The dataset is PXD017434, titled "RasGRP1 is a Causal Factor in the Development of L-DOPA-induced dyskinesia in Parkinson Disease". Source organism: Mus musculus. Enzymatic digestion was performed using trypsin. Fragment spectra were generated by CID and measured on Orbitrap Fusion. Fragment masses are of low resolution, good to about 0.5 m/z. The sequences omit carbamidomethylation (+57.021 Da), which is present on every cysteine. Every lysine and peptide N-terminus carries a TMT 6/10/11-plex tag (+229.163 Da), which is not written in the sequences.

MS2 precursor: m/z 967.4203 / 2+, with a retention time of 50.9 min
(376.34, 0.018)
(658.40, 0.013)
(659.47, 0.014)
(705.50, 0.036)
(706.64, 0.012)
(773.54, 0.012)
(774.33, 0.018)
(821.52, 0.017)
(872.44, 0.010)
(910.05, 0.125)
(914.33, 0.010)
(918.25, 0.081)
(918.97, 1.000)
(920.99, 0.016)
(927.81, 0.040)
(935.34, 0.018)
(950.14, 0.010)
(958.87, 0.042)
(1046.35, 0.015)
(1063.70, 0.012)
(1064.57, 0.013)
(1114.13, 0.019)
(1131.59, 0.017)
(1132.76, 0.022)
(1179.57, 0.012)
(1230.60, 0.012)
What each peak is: y4 (705.50), b4-H3PO4 (658.40), b5-H3PO4 (773.54), b8-H3PO4 (1131.59), y4 13C (706.64)
Best candidate: ETES[Phospho]DQDDEAEK
Estimated probability: 0.55
Lower-ranked matches: ET[Phospho]ESDQDDEAEK (confidence 0.35)
From protein: Ankyrin 3, epithelial (Ank3, A0A087WNU5); Protein positions: 161-172